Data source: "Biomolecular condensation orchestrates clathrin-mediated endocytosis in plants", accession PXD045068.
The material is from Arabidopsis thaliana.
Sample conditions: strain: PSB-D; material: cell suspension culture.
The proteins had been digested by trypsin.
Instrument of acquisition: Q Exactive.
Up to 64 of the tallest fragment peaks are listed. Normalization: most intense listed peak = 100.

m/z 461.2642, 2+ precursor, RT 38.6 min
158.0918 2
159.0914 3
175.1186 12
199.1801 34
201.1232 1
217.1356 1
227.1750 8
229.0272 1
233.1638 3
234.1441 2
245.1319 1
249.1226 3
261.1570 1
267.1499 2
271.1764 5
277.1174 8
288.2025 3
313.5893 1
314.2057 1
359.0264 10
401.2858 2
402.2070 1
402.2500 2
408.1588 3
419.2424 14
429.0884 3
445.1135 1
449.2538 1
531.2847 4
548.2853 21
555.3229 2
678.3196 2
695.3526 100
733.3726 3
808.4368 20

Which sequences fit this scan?
ILSSM[Oxidation]AKR
Probability correct: 0.90
Could also be: LLNKDYR (0.05)

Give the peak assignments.
175.1186 → y1
695.3526 → y6
808.4368 → y7
227.1750 → b2
314.2057 → b3
158.0918 → y1-NH3
678.3196 → y6-NH3
199.1801 → a2
201.1232 → internal LS